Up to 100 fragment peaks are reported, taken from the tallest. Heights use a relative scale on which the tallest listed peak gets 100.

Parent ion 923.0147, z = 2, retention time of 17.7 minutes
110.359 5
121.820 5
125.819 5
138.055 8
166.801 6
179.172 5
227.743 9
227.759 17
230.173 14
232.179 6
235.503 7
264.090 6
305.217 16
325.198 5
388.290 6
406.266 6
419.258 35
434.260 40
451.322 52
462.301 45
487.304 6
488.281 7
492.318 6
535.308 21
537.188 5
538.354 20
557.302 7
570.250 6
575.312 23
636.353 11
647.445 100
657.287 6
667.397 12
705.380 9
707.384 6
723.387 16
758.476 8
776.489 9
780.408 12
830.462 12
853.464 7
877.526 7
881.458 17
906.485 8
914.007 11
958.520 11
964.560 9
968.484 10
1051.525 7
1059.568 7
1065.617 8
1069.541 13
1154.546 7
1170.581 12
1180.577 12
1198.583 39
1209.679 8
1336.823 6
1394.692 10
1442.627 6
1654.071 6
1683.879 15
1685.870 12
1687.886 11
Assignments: 451.322 = y1+; 647.445 = y3+; 776.489 = y4+; 877.526 = y5+; 964.560 = y6+; 1065.617 = y7+; 1209.679 = y9+; 434.260 = b1+; 535.308 = b2+; 636.353 = b3+; 723.387 = b4+; 780.408 = b5+; 881.458 = b6+; 968.484 = b7+; 1069.541 = b8+; 1198.583 = b9+; 1394.692 = b11+; 758.476 = y4-H2O+; 705.380 = b4-H2O+; 1051.525 = b8-H2O+; 1180.577 = b9-H2O+; 406.266 = a1+; 853.464 = a6+; 1170.581 = a9+; 914.007 = parent-H2O++; 305.217 = whole tag
Candidate: (+304.21)-ETTSGTSTEPVK(+304.21)
Estimated confidence: 90%
Runners-up: -
Modifications: a TMTpro tag on the N-terminus and a TMTpro tag on K12; Formula: C66[13C]14H135N15[15N]4O29; Error: +6.7 ppm; Share of listed intensity explained: 55%; Backbone bonds with an ion: 10 of 11; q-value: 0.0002

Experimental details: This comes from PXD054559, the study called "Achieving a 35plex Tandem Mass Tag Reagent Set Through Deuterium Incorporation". The sample is from Homo sapiens. Sample conditions: material: cells. enzyme=trypsin. Fragmentation: HCD.